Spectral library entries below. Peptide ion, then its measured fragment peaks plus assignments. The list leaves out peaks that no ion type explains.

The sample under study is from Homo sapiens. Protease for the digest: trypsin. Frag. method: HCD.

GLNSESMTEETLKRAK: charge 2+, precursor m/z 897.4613
129.103 30 y1-H2O+
143.118 41 a2+
147.114 9 y1+
171.114 12 b2+
202.083 11 int NS
285.157 8 b3+
374.253 38 y3+
502.349 8 y4+
711.869 7 y12++
716.484 29 y6+
719.299 7 b7+
755.384 22 y13++
755.888 25 y13++ isotope
803.895 28 y14-NH3++
812.396 40 y14++
824.416 7 b15++
845.536 10 y7+
888.454 37 prec-H2O++
888.951 100 prec-NH3++
974.567 25 y8+
1075.617 48 y9+
1206.665 10 y10+
1207.670 11 y10+ isotope
1275.662 9 y11-H2O+
1293.685 36 y11+
Probability correct: 99%

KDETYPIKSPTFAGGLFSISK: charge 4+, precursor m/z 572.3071
120.081 93 immonium F
129.103 23 y1-H2O+
136.076 19 immonium Y
234.145 21 y2+
434.261 36 y4+
474.221 15 b4+
581.330 100 y5+
621.823 37 b11-H2O++
630.828 44 b11++
637.284 60 b5+
704.363 57 b12++
751.437 29 y7+
796.904 31 b15++
808.458 99 y8+
847.421 18 b7+
879.497 16 y9+
Probability correct: 99%

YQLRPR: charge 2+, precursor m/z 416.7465
112.088 7 immonium R-NH3
136.077 100 immonium Y
175.121 21 y1+
254.163 5 y2-H2O+
255.147 8 y2-NH3+
264.136 3 a2+
271.184 7 y4++
272.174 32 y2+
275.105 12 b2-NH3+
292.132 40 b2+
326.700 6 y5-NH3++
335.214 15 y5++
407.741 3 prec-H2O++
408.234 19 prec-NH3++
411.250 15 y3-NH3+
428.279 6 y3+
524.335 76 y4-NH3+
541.362 19 y4+
561.318 14 b4+
652.395 29 y5-NH3+
658.377 7 b5+
669.423 7 y5+
Probability correct: 98%

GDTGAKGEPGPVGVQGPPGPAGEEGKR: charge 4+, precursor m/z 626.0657
101.071 14 immonium Q
127.087 35 int PG-CO
155.081 29 int PG
175.119 25 y1+
252.134 9 int PGP
360.235 13 y3+
422.218 20 y8++
450.729 12 y9++
475.223 10 b11-H2O++
489.278 11 y4+
499.256 29 y10++
547.783 100 y11++
576.293 25 y12++
631.318 16 y13-H2O++
631.812 28 y13-NH3++
675.341 24 y6+
716.320 27 b8+
718.365 10 y15++
746.380 12 y7+
843.430 37 y8+
852.383 12 b10-H2O+
870.394 49 b10+
900.453 35 y9+
997.504 76 y10+
1094.558 13 y11+
1123.539 9 b13+
1151.580 17 y12+
Probability correct: 99%